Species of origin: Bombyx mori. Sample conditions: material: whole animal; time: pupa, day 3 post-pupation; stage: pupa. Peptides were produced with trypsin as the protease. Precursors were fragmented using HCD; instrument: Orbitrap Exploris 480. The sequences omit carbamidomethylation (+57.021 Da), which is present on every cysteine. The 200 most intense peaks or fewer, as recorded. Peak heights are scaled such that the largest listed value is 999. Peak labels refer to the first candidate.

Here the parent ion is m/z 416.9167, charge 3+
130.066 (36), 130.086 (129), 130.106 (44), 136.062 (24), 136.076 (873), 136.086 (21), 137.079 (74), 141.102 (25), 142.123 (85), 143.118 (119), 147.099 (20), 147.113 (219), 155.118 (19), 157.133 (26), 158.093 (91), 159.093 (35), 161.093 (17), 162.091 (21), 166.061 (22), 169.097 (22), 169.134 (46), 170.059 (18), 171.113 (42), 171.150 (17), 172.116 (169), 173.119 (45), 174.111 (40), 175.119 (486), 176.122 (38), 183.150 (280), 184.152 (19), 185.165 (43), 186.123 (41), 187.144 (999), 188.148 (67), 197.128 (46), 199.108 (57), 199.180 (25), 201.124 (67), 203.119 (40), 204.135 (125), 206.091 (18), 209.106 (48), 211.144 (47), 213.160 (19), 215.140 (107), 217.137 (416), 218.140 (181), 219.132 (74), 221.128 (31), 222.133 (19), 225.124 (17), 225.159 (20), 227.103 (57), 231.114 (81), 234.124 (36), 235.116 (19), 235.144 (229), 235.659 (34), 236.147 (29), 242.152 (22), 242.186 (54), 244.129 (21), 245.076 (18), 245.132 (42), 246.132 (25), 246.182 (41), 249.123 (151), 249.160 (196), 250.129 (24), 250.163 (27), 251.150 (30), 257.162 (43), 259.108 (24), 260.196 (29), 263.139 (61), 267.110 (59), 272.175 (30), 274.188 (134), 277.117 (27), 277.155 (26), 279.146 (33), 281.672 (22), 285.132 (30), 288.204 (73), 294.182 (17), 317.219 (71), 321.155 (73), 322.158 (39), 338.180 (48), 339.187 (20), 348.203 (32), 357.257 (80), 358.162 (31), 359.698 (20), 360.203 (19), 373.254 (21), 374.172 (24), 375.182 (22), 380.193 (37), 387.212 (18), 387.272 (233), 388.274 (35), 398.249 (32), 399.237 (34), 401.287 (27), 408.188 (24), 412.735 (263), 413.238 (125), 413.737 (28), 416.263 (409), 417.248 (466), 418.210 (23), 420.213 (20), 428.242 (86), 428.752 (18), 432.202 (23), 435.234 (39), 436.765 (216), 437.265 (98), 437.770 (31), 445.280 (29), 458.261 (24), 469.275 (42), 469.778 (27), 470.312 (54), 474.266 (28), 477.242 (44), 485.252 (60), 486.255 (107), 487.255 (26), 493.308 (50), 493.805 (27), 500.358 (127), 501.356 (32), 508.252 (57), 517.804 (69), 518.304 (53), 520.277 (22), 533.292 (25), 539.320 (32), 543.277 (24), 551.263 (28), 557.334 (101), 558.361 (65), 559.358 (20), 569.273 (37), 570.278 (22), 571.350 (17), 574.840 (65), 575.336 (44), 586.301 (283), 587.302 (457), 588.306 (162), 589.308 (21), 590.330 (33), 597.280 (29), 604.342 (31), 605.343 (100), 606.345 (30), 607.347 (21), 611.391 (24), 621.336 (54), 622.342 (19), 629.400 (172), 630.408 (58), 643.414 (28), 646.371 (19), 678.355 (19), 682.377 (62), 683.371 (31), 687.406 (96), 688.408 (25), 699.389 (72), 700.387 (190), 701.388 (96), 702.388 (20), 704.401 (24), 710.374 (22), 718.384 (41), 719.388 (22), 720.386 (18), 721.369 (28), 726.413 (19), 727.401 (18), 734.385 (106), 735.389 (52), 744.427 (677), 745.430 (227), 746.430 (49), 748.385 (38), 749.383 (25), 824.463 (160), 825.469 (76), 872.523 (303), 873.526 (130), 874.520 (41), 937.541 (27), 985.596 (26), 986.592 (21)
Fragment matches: a2 = 187.144, y7²⁺ = 412.735, y1 = 147.113, y7 = 824.463, y1-NH3 = 130.086, y2 = 204.135, y7²⁺+i = 413.238, b2 = 215.140, y6 = 687.406, y7+i = 825.469, y3 = 317.219, y9²⁺ = 517.804, a2+i = 188.148, y5 = 558.361, HEIQ internal = 508.252, y9²⁺+i = 518.304, b2-H2O = 197.128, PIHE internal = 477.242, y8²⁺ = 469.275, y2-H2O = 186.123, IHE internal = 380.193, PIHEI internal = 590.330, PIH internal = 348.203, y4 = 445.280, y7²⁺+2i = 413.737, y8 = 937.541, y8²⁺+i = 469.778, y6+i = 688.408, b5²⁺ = 281.672, b3-H2O = 294.182
Match: TIPIHEIQLGK
Est. probability: 0.99
Mods: none; Theoretical neutral mass: 1247.7238 Da; Bonds covered: 9 of 10; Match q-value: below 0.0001; Protein: RNA polymerase II-associated protein 3 (693089, A0A8R2R2J7); Position in protein: 309-319; Residues whose order the peaks leave open: T1-I2
Looks chimeric with: VYLKDEILVR, 3+, precursor 416.58. Ions: y1 = 175.119, b2 = 263.139, y2 = 274.188, y3 = 387.272, y4 = 500.358, y5 = 629.400, y6 = 744.427, b6 = 748.385, y7 = 872.523